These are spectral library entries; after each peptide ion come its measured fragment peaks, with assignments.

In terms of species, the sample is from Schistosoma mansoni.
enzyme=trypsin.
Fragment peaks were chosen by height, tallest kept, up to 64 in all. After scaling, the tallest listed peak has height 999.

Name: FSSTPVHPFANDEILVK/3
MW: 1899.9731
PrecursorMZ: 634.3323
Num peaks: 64
136.076 91
147.077 38
147.113 217 y1
159.092 36
162.092 206
169.133 34 internal-PV-CO
173.128 112
175.119 51
196.072 36
197.129 29 internal-PV
199.108 32 internal-TP
199.180 27
201.124 104
207.113 417 a2
217.097 91 b2-H2O
227.103 58
234.145 81
235.108 114 b2
235.120 55 internal-HP
246.181 140 y2
265.130 29
305.091 32
334.188 134 internal-PVH
359.266 59 y3
397.504 64
472.349 50 y4
494.273 28
504.263 42
522.271 43
601.393 47 y5
609.300 42
666.382 75
690.406 51
722.376 59
765.451 39
770.343 32
787.364 46
851.417 158
877.463 41 y16^2
878.415 42
882.424 34
891.373 38
900.445 45
901.496 39 y8
964.498 95
1005.497 75
1007.458 51
1049.560 39
1120.542 95
1129.451 31
1145.620 999 y10
1153.535 35
1175.813 36
1189.968 36
1195.532 71
1220.592 38
1233.628 33
1282.690 29 y11
1308.617 35
1395.648 90
1422.694 33
1444.378 36
1479.770 31
1589.998 240
Probability correct: 99%

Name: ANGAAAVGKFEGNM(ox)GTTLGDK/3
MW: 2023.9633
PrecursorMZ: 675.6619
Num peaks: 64
141.064 178
147.113 311 y1
169.061 258 b2-NH3
169.097 107
172.072 141 internal-NG
173.129 329
185.165 134
186.087 566 b2
186.124 640 internal-GK
198.087 270
199.181 365
199.190 117
200.103 205 internal-GAA
201.124 335
208.071 218
214.119 110 internal-AAA
225.098 332 b3-H2O
226.082 251 b3-NH3
227.175 440
228.134 126 internal-AVG
243.109 839 b3
262.140 111 y2
269.124 817
271.140 189 internal-GAAA
279.109 265
285.192 153 internal-VGK
297.119 543 b4-NH3
314.146 139 b4
314.207 227
315.183 129
319.161 542 y3
323.136 154
335.149 233
340.161 216
350.146 172
368.157 460 b5-NH3
432.248 234 y4
439.193 217 b6-NH3
533.292 294 y5
591.262 195
691.362 563 y7
774.401 206 y8-CH4SO
830.411 167
838.399 189 y8
895.407 176
922.429 193
936.345 246
937.350 602
941.445 116
945.462 492 y10-CH4SO
1007.439 175
1009.462 644 y10
1024.461 220
1036.419 393
1074.508 446 y11-CH4SO
1122.530 129
1138.506 605 y11
1149.500 291
1221.572 855 y12-CH4SO
1285.570 999 y12
1406.677 312
1470.679 273 y14
1594.866 110
1595.117 243
Probability correct: 99%

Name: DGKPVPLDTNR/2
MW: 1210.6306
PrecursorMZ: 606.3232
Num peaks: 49
84.079 241 imm(K-NH3)
86.097 62 imm(L/I)
110.072 94
129.102 619
130.086 79
147.113 70
158.093 33 y1-NH3
169.134 61 internal-PV-CO
175.119 59 y1
186.124 69 internal-GK
196.108 20
197.129 37 internal-PV
198.515 26
198.527 23
238.300 12
260.197 14
265.130 19
283.140 101 b3-H2O
288.203 100
298.097 14
301.150 11 b3
324.167 13
358.190 21 y6^2
367.685 14
368.361 10
390.209 103 y3
398.205 11 b4
404.746 18
441.847 10
497.272 30 b5
504.319 24
505.237 10 y4
513.253 11
513.741 14
653.224 13
698.349 27 y6-NH3
708.287 20
709.280 16
715.372 490 y6
751.383 14
814.439 26 y7
826.347 53
844.361 20
888.441 53
894.471 40 y8-NH3
911.493 999 y8
952.410 47
1136.383 19
1178.816 18
Probability correct: 99%

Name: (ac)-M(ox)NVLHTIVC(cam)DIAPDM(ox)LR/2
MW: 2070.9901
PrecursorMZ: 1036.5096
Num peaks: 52
174.493 146
175.119 275 y1
178.216 104
186.124 116
190.053 162 b1
200.261 200
232.206 99
237.123 108
238.328 115
240.097 96 b2-CH4SO
274.121 161
277.664 104
298.435 95
304.096 470 b2
312.680 103
339.167 545 b3-CH4SO
343.661 156
352.669 114
371.240 131 y3-CH4SO
375.170 204 a3
392.598 117
392.623 248
403.165 707 b3
433.252 123
435.236 162 y3
495.558 138
516.250 138 b4
647.323 233 y5
653.304 180 b5
681.795 152
690.357 179 b6-CH4SO
691.369 163
706.792 159
764.265 143
831.430 201 y7
960.447 202
989.402 188
1141.565 460 y10-CH4SO
1177.558 193 b10-CH4SO
1255.647 226
1290.648 215 b11-CH4SO
1318.636 266 y11
1355.690 892 y12-CH4SO
1364.796 219
1374.330 210
1419.697 194 y12
1492.752 999 y13-CH4SO
1556.754 180 y13
1570.348 914
1570.600 297
1605.836 205 y14-CH4SO
1629.997 220
Probability correct: 90%

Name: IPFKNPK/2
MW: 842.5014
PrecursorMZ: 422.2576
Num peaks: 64
60.044 57
69.070 43
70.065 886 imm(P)
72.081 402
74.060 47
84.045 71
84.081 339 imm(K-NH3)
86.097 999 imm(L/I)
87.056 54 imm(N)
88.039 46
101.107 25 imm(K)
102.055 80
110.071 202
120.081 81 imm(F)
129.102 433 y1-H2O
130.086 154 y1-NH3
136.076 50
143.117 33
147.113 185 y1
149.023 39
155.081 47
159.112 226
168.076 34
171.112 29
173.092 126
175.119 74
183.113 36
183.149 46 a2
185.164 34
187.108 45
187.144 43
197.128 57
200.139 40
201.087 82
201.124 64
205.083 32
215.138 26
217.133 148 internal-PF-CO
226.120 25
226.154 65 y2-H2O
227.175 39
228.133 27
232.140 82
243.145 33 internal-KN
244.165 169 y2
245.128 58 internal-PF
261.155 27
276.169 52 internal-FK
315.176 23
341.180 50 y3-NH3
347.166 37
358.208 121 b3
362.203 49
373.226 33
390.212 68 internal-FKN
448.214 30
470.242 25
486.305 109 b4
487.259 108
546.321 45
585.301 25
633.369 263 y5
712.412 69
730.422 681 y6
Probability correct: 99%